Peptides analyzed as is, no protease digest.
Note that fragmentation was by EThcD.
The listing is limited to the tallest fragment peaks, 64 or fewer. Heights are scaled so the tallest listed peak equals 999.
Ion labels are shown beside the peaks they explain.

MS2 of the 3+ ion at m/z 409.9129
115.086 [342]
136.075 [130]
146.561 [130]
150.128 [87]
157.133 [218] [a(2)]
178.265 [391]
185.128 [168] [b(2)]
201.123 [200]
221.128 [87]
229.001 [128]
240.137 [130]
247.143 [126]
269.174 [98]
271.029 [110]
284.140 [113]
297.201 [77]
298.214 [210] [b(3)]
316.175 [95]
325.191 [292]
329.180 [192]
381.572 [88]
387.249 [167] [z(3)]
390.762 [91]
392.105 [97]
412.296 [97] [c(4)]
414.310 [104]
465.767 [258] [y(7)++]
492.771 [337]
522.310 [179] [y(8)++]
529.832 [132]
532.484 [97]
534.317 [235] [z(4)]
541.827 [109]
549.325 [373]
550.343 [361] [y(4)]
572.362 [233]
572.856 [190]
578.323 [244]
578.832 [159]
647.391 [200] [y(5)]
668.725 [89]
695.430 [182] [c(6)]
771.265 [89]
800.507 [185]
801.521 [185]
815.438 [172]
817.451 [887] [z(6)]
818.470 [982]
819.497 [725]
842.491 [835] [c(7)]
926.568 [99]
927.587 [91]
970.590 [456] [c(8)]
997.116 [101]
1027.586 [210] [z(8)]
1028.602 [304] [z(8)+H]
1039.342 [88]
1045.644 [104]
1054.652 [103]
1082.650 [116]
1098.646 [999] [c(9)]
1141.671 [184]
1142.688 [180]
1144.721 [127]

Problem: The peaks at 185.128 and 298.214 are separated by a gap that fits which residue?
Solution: Here the gap is 113.086, a match for leucine or isoleucine (L/I) with its residue mass of 113.084.

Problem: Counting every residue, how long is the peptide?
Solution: Length: 10 residues.

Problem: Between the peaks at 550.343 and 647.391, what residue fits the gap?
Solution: Delta = 97.048; match: proline (P) (residue mass 97.053).

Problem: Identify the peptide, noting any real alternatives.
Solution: ALLPWPFKQK - 0.99